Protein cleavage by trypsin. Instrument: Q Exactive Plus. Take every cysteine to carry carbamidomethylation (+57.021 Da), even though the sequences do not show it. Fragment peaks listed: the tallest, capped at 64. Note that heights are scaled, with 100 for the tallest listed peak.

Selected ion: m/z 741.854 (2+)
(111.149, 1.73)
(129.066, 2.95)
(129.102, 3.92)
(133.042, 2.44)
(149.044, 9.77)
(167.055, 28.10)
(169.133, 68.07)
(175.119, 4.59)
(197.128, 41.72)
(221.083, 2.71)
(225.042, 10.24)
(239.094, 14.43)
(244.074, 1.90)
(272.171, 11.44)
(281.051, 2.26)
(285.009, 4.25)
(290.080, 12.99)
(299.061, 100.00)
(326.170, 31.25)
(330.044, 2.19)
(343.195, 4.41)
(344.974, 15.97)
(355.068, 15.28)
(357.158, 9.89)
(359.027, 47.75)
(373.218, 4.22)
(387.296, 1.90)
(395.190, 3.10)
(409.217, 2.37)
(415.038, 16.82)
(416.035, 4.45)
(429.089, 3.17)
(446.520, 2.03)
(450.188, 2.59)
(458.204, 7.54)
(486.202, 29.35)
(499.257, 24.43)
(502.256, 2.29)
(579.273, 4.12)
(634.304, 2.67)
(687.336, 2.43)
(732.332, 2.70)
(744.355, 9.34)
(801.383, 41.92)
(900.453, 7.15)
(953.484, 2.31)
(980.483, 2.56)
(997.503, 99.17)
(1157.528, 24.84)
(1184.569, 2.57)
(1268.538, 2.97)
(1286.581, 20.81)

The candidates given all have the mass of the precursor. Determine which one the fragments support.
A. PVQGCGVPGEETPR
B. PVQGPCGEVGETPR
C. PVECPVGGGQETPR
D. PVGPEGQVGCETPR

Which one? C, PVECPVGGGQETPR.

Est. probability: 99%
Annotation:
133.042: imm. C(cam)
169.133: a2+
175.119: y1+
197.128: b2+
272.171: y2+
290.080: EC internal
326.170: b3+
357.158: CPV internal
373.218: y3+
458.204: a4+
486.202: b4+
499.257: y10++
502.256: y4+
579.273: y11++
687.336: y6+
744.355: y7+
801.383: y8+
900.453: y9+
980.483: y10-NH3+
997.503: y10+
1157.528: y11+
1286.581: y12+